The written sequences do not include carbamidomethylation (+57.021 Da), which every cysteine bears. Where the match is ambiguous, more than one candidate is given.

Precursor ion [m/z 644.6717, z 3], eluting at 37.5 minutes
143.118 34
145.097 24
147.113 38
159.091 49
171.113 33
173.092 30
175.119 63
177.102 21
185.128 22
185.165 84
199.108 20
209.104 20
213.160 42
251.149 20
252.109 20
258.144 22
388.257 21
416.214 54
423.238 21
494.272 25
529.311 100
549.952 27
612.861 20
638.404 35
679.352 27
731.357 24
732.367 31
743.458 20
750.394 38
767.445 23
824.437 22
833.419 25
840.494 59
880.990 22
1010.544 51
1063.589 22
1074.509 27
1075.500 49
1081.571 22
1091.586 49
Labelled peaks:
* 145.097 = a2
* 147.113 = y1
* 159.091 = imm W
* 173.092 = b2
* 258.144 = y2-NH3
* 388.257 = y3
* 423.238 = b4
* 494.272 = b5
* 638.404 = y5
* 679.352 = b8
* 750.394 = b9
* 767.445 = y6
* 833.419 = b10-H2O
* 1010.544 = y8
* 1081.571 = y9
Hits:
- TAIHAAGGATAGWEHLIQK 0.99
PTMs: none
Monoisotopic mass: 1931.0013 Da
Error: -4.2 ppm
Matched intensity: 33%
From protein: Uncharacterized protein (FRAAL2226, Q0RNL1)
Stretches of unproven order: T1-A2, I3-H4, A6-G8, G12-W13, H15-L16, I17-Q18

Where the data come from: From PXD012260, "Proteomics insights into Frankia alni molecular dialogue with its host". Origin (species): Frankia alni ACN14a. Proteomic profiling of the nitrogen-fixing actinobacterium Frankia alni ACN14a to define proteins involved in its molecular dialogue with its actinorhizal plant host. The proteins had been digested by trypsin. Instrument of acquisition: Q Exactive.